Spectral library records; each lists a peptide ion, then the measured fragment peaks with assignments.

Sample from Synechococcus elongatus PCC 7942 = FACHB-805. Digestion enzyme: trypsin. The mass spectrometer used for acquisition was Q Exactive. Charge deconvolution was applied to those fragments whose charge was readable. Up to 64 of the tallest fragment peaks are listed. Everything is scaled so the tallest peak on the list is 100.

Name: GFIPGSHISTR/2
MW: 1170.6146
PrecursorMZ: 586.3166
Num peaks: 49
110.071 18 Imm-H
115.087 5
116.071 9
120.081 31 Imm-F
123.081 62
123.674 4
127.086 6
129.102 18
129.592 3
130.086 5
132.978 4
135.079 4
136.076 44
143.118 10
145.097 9
147.112 8
155.081 6
158.093 5 y1-NH3
160.893 5
171.113 14
173.092 11
173.128 44
175.119 21 y1
177.102 34 a2
201.124 18
205.098 35 b2
210.025 26
211.009 12
213.161 5
214.119 21
224.043 5
247.108 15
253.143 5
265.119 14
271.717 5
273.160 6
297.131 6
363.200 16 y3
383.136 6
472.290 6
492.651 7
503.261 6
508.473 7
674.377 8
700.373 8 y6
746.418 8
757.391 7 y7
854.448 100 y8
893.199 9
Assignment confidence: 0.99

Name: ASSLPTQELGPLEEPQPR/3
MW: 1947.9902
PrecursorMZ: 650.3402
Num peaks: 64
110.072 7
113.072 8
116.071 7
117.999 5
120.081 22
123.080 6
127.086 11
131.081 9 a2
134.993 77
136.076 24
140.143 6
147.113 7
149.024 15
150.128 21
150.988 7
155.082 25
159.076 7 b2
160.106 8
166.054 36
166.965 17
167.019 20
169.086 26
171.113 8
175.119 24 y1
178.053 14
181.097 9
183.149 24
199.181 12
210.026 100
210.088 32
211.010 12
228.098 56 b3-H2O
230.116 8
246.108 13 b3
255.146 24 y2-NH3
272.171 32 y2
277.106 11
313.189 10
321.132 82
321.164 11
327.168 15 PTQ internal
331.199 11
351.142 9
351.288 10
353.154 16
365.158 13
391.132 9
397.183 34
456.208 32 PTQE internal
497.282 96 y4
498.509 10
499.733 10
502.684 10
582.263 11
626.321 36 y5
662.785 10
755.367 40 y6
814.422 10
832.403 10
868.453 28 y7
965.496 55 y8
1022.533 35 y9
1024.530 12
1497.262 11
Assignment confidence: 0.99

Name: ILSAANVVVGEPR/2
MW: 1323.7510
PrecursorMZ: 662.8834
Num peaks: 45
110.072 6
120.081 15
123.080 5
123.988 4
127.087 6
128.692 4
129.102 11
131.081 5 SA-CO internal
136.076 24
149.023 6
159.077 8 SA internal
169.086 100
173.129 7 LS-CO internal
175.119 24 y1
178.053 10
186.086 10 AN internal
199.095 5
199.180 55 a2
201.122 5 LS internal
210.026 36
227.175 39 b2
240.101 6
255.122 6
255.145 8 y2-NH3
269.140 8
272.172 51 y2
313.164 17
315.144 19
329.166 7
331.175 12
333.130 12
343.201 7
353.158 18
458.234 21 y4
557.303 23 y5
560.276 9
584.378 9
656.371 53 y6
730.627 8
755.442 10 y7
869.479 17 y8
937.983 9
1011.546 17 y10
1098.596 40 y11
1348.265 9
Assignment confidence: 0.99

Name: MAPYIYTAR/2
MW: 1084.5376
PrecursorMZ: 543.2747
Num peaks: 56
113.096 1
116.071 1
120.081 17
127.087 2
129.066 1
129.102 3
130.068 10
136.076 16 Imm-Y
139.075 6
140.144 10
141.102 2
143.118 2
147.113 1
158.093 4 y1-NH3
169.085 1
169.098 2
171.113 1
173.129 1
175.090 20 a2
175.119 14 y1
185.164 2
191.118 3
199.180 1
203.085 4 b2
210.025 2
215.139 1
223.108 23
225.112 2
229.133 1
229.155 5
233.128 45
249.160 3
251.103 3
258.023 25
261.123 34
271.114 7
283.117 6
283.150 3
288.204 3
295.116 40
307.115 22
309.097 4
309.131 100
347.204 5 y3
374.208 4 PYI internal
458.457 1
465.271 1
474.261 1
510.267 27 y4
561.300 4
623.350 45 y5
690.344 3
786.413 31 y6
837.413 9
883.464 21 y7
924.889 2
Assignment confidence: 0.99

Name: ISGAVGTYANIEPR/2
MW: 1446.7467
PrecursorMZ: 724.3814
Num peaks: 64
110.071 3
112.087 2 Imm-R-NH3
115.087 3
120.081 3
129.066 3 GA internal
129.102 6
133.043 3
136.076 19 Imm-Y
143.118 3 AV-CO internal
145.061 9 SG internal
145.097 2
147.113 4
155.119 2
158.093 5 y1-NH3
171.076 5
171.113 4 AV internal
173.092 2
173.129 11 a2
175.119 14 y1
183.113 7 b2-H2O
185.165 3
186.087 4 AN internal
200.139 3 NI-CO internal
201.087 3
201.123 11 b2
215.139 5
216.098 33 SGA internal
227.139 3
228.135 6 NI internal
240.134 29 b3-H2O
246.128 4
246.155 3
255.145 8 y2-NH3
258.145 28 b3
272.172 57 y2
273.120 6
284.159 6
287.171 14
297.156 3
301.187 22 a4
311.173 3 b4-H2O
315.166 28 SGAV internal
329.182 27 b4
366.178 2
372.188 3
383.230 3
386.204 4
400.255 7 a5
401.214 8 y3
428.252 2 b5
431.174 2
455.228 2
514.299 3 y4
560.279 8
628.346 10 y5
659.348 2
699.380 22 y6
862.442 22 y7
963.490 20 y8
1002.491 8
1020.510 100 y9
1119.576 30 y10
1247.637 8 y12
1334.664 7 y13
Assignment confidence: 0.99